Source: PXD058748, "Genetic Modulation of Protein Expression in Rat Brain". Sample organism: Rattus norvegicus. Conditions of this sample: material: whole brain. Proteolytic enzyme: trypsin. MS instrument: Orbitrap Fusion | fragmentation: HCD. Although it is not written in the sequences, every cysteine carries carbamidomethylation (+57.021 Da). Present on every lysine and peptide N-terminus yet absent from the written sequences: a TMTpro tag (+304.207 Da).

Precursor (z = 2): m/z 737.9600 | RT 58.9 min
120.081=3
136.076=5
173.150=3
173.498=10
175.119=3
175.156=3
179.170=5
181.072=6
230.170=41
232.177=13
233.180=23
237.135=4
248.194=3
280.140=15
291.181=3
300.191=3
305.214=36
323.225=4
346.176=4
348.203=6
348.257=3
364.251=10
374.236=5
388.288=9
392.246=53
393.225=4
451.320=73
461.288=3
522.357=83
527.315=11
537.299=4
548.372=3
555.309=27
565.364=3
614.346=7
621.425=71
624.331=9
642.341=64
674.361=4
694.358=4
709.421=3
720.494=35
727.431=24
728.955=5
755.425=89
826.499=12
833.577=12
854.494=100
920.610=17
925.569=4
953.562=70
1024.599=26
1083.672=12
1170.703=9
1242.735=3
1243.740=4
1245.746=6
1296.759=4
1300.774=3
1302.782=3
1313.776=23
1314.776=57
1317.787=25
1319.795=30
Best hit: SYSLVVAK [99%]
PTMs: only the fixed ones; Theoretical neutral mass: 1473.9052 Da; Intensity explained: 71%; Backbone bonds with an ion: 7 of 7; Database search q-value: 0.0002; From protein: Erythrocyte membrane protein band 4.1-like 2 (Epb41l2, A0A0G2K162); Protein's organism: Rattus norvegicus; Neutral mass: 1473.905 Da
Peak identities: 136.076 Y immonium, 300.191 SLV internal, 305.214 tag ion, 364.251 a1, 392.246 b1, 451.320 y1, 522.357 y2, 527.315 a2, 537.299 b2-H2O, 555.309 b2, 614.346 a3, 621.425 y3, 624.331 b3-H2O, 642.341 b3, 720.494 y4, 727.431 a4, 728.955 precursor-H2O^2+, 755.425 b4, 826.499 a5, 833.577 y5, 854.494 b5, 920.610 y6, 925.569 a6, 953.562 b6, 1024.599 b7, 1083.672 y7